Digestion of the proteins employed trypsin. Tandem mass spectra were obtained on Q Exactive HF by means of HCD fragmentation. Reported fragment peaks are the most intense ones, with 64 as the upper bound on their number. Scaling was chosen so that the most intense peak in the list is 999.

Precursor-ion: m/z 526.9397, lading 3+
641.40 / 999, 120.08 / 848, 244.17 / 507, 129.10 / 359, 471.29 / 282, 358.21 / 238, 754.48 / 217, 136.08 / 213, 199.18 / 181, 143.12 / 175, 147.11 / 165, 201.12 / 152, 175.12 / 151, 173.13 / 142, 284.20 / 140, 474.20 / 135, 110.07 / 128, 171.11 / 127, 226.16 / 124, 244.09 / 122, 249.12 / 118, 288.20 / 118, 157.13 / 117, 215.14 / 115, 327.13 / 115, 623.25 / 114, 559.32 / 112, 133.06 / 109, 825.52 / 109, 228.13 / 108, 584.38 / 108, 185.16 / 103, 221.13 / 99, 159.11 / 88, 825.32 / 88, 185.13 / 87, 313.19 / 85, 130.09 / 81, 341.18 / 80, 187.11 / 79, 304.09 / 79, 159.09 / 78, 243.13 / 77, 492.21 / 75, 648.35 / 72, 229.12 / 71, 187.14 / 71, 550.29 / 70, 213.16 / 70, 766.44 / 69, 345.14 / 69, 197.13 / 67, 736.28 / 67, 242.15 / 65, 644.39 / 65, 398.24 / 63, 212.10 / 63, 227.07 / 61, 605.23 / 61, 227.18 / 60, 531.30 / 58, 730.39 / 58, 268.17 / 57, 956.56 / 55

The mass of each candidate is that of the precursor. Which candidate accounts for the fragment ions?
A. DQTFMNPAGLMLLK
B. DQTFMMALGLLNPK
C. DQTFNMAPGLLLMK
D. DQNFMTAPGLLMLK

The peptide is DQTFMMALGLLNPK (B). Count the b and y ions that match: 7 for A, 14 for B, 4 for C and 2 for D.

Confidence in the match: 99%
Peak assignments: {"147.11": "y1", "244.17": "y2", "358.21": "y3", "471.29": "y4", "584.38": "y5", "641.40": "y6", "754.48": "y7", "825.52": "y8", "956.56": "y9", "244.09": "b2", "345.14": "b3", "492.21": "b4", "623.25": "b5", "825.32": "b7", "129.10": "y1-H2O", "130.09": "y1-NH3", "226.16": "y2-H2O", "341.18": "y3-NH3", "227.07": "b2-NH3", "327.13": "b3-H2O", "474.20": "b4-H2O", "736.28": "b6-H2O", "143.12": "int. LG-CO", "157.13": "int. AL-CO", "171.11": "int. LG", "185.13": "int. AL", "199.18": "int. LL-CO", "212.10": "int. NP", "221.13": "int. TF-CO", "227.18": "int. LL", "228.13": "int. LN", "242.15": "int. ALG", "249.12": "int. TF", "284.20": "int. LGL", "398.24": "int. GLLN", "120.08": "imm. F"}